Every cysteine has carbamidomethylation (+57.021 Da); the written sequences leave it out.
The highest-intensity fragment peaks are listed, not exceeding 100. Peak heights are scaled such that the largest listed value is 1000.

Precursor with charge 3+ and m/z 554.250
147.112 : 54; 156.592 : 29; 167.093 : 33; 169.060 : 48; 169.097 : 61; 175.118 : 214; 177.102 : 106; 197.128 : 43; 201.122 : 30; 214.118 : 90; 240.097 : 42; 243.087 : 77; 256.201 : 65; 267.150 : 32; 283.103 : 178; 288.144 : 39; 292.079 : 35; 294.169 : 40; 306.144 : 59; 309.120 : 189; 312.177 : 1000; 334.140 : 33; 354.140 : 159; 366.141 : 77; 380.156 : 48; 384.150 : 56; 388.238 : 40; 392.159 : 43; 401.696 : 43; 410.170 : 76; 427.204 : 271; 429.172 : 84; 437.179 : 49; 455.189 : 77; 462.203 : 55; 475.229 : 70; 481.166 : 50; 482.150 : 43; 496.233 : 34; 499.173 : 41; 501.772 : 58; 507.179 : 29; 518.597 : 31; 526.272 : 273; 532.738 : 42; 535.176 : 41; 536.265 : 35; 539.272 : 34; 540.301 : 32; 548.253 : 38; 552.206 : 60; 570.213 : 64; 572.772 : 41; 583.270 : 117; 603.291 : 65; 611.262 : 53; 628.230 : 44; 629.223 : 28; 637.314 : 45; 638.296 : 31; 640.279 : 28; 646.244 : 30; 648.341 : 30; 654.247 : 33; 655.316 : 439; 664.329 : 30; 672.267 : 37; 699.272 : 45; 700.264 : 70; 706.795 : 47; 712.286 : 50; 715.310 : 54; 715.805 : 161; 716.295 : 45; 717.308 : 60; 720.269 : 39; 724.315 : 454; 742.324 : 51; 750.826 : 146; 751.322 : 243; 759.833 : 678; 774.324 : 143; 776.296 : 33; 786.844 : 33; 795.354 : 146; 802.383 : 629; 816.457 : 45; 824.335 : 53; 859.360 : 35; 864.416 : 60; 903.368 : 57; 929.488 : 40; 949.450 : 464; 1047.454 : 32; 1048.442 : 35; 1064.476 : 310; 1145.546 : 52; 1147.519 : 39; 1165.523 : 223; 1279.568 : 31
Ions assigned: 175.118 y1 +R; 312.177 y2 +H; 156.592 y2^2; 427.204 y3 +D; 526.272 y4 +V; 655.316 y5 +E; 802.383 y6 +F; 401.696 y6^2; 949.450 y7 +F; 475.229 y7^2; 1064.476 y8 +D; 532.738 y8^2; 1165.523 y9 +T; 583.270 y9^2; 1279.568 y10 +N; 724.315 y12^2 +E(-18.01)G; 759.833 y13^2 +A; 795.354 y14^2 +A; 214.118 b3 +AAA; 712.286 b8; 859.360 b9 +F; 294.169 y2-H2O; 1047.454 y8-NH3; 1147.519 y9-H2O; 715.310 y12-H2O^2; 715.805 y12-NH3^2; 750.826 y13-H2O^2; 751.322 y13-NH3^2; 786.844 y14-NH3^2; 169.060 int(E(-18.01)G); 240.097 int(AE(-18.01)G); 283.103 int(E(-18.01)GN); 354.140 int(AE(-18.01)GN); 384.150 int(E(-18.01)GNT); 410.170 int(DFF)
Candidate sequences:
  AAAE(-18.01)GNTDFFEVDHR (0.85)
Mods: dehydration on E4
Calculated monoisotopic mass: 1659.7277 Da
Bond coverage: 13 of 14
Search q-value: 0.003
Residues the ladder does not order: E4-G5

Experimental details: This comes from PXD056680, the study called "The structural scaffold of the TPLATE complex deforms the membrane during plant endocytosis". This one is from Arabidopsis thaliana. Enzymatic digestion was performed using trypsin.